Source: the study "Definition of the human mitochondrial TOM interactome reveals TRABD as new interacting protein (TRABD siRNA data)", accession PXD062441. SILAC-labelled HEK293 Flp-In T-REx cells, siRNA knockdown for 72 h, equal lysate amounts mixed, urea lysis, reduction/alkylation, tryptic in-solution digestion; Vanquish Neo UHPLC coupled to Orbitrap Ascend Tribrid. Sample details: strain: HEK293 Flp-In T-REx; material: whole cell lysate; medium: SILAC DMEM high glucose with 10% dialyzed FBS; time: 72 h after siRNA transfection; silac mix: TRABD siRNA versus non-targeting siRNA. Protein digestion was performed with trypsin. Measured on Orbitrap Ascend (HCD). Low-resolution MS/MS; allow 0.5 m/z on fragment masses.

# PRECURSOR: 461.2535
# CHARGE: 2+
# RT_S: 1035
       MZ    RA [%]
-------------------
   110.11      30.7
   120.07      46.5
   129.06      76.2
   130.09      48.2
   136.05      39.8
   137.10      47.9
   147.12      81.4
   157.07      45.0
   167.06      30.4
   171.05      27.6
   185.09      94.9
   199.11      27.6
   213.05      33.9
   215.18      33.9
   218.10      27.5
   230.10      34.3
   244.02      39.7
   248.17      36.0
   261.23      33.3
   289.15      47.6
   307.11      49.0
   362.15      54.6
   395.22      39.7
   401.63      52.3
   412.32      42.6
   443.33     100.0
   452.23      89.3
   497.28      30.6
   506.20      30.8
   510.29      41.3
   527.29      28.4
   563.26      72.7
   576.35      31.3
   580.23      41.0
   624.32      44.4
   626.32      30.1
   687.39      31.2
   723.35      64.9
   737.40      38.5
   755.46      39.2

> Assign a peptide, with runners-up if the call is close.
#1 R(+10)LDDNIR(+10)	90%

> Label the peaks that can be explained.
185.09 y1; 412.32 y3; 527.29 y4; 755.46 y6; 395.22 b3; 510.29 b4; 624.32 b5; 737.40 b6; 452.23 p-H2O^2

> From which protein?
Vacuolar protein sorting-associated protein 53 homolog (VPS53, Q5VIR6), residues 74 to 80.

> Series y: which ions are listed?
y1, y3, y4 and y6.

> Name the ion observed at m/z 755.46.
The peak at m/z 755.46 is y6: the last 6 residues (LDDNIR), charge 1+.